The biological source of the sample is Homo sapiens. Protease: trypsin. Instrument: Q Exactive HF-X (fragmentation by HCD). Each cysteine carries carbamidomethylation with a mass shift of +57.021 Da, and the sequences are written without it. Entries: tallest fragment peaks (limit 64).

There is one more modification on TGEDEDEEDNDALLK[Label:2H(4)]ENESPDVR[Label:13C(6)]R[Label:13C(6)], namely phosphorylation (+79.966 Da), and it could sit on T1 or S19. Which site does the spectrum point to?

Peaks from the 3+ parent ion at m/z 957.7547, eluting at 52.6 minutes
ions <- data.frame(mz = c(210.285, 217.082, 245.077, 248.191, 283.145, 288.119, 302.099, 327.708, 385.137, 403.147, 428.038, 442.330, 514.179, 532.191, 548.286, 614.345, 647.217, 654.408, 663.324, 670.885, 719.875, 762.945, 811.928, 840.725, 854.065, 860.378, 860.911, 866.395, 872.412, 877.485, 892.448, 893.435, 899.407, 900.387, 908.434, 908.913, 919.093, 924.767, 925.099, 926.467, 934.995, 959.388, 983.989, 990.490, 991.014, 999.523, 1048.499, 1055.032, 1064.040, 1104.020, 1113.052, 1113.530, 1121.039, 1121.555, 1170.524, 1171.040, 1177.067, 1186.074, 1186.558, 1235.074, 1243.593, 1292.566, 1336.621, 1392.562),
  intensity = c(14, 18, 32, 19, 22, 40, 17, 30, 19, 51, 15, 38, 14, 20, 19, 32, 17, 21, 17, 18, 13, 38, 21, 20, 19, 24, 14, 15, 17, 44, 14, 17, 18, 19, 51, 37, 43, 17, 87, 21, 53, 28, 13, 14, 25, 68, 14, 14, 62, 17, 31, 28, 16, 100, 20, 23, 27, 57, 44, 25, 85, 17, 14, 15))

Fits S19, not T1: b3 at 288.119, b4 at 403.147 and y20++ at 1235.074. The modified residue is S19: TGEDEDEEDNDALLK[Label:2H(4)]ENES[Phospho]PDVR[Label:13C(6)]R[Label:13C(6)].

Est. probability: 0.99
Fragment annotation:
217.082 → internal ED-CO
245.077 → internal ED
288.119 → b3
302.099 → internal GED
327.708 → y5++
385.137 → b4-H2O
403.147 → b4
442.330 → y3
514.179 → b5-H2O
532.191 → b5
548.286 → y9-H3PO4++
614.345 → y10-H3PO4++
647.217 → b6
654.408 → y5
663.324 → y10++
670.885 → y11-H3PO4++
719.875 → y11++
762.945 → y13-H3PO4++
811.928 → y13++
877.485 → y15-H3PO4++
925.099 → precursor-H3PO4+++
926.467 → y15++
934.995 → y16-H3PO4++
983.989 → y16++
999.523 → y17-H3PO4++
1048.499 → y17++
1064.040 → y18-H3PO4++
1104.020 → y18-H2O++
1121.555 → y19-H3PO4++
1170.524 → y19++
1186.074 → y20-H3PO4++
1235.074 → y20++
1243.593 → y21-H3PO4++
1292.566 → y21++
1336.621 → y23-H3PO4++